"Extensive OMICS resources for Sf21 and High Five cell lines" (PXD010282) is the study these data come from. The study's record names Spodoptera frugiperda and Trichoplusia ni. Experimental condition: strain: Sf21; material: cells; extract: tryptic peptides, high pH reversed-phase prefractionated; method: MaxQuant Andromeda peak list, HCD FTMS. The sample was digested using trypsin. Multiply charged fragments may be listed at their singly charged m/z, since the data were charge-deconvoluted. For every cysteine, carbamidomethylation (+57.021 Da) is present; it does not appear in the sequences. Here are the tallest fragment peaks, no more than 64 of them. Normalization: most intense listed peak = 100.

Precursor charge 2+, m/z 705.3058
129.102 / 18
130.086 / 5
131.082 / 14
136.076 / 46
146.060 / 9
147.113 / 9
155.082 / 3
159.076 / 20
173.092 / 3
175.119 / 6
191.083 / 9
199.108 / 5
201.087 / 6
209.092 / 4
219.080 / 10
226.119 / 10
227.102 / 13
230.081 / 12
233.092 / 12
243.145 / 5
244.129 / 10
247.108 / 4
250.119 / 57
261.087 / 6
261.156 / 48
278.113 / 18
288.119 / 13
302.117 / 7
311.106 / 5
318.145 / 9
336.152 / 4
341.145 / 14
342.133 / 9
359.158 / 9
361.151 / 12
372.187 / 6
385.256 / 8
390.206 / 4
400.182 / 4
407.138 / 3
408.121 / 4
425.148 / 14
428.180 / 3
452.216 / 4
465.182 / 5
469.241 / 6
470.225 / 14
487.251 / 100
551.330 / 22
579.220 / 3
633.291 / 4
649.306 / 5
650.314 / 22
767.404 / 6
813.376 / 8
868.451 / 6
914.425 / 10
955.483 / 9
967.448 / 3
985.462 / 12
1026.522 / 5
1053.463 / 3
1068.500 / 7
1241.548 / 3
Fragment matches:
m/z 147.113: y1 +K
m/z 261.156: y2 +N
m/z 487.251: y4 +PE
m/z 650.314: y5 +Y
m/z 813.376: y6 +Y
m/z 914.425: y7 +T
m/z 985.462: y8 +A
m/z 278.113: b2 +NY
m/z 425.148: b3 +M(+15.99)
m/z 129.102: y1-H2O
m/z 130.086: y1-NH3
m/z 243.145: y2-H2O
m/z 244.129: y2-NH3
m/z 372.187: y3-H2O
m/z 469.241: y4-H2O
m/z 470.225: y4-NH3
m/z 633.291: y5-NH3
m/z 967.448: y8-H2O
m/z 1068.500: y9-CH4SO
m/z 261.087: b2-NH3
m/z 361.151: b3-CH4SO
m/z 407.138: b3-H2O
m/z 408.121: b3-NH3
m/z 579.220: b5-H2O
m/z 250.119: a2
m/z 155.082: internal AT-H2O
m/z 173.092: internal AT
m/z 191.083: internal M(+15.99)A-CO
m/z 199.108: internal PE-CO
m/z 209.092: internal PE-H2O
m/z 219.080: internal M(+15.99)A
m/z 227.102: internal PE
m/z 311.106: internal YM(+15.99)
m/z 341.145: internal PEN
m/z 428.180: internal TYY
m/z 136.076: imm. Y
Peptide: NYM(+15.99)ATYYPENK
Confidence in the match: 99%
PTMs: oxidation on M3; Calculated monoisotopic mass: 1408.5969 Da; Mass error: +0.1 ppm; Order not shown by the fragments: N1-Y2, P8-E9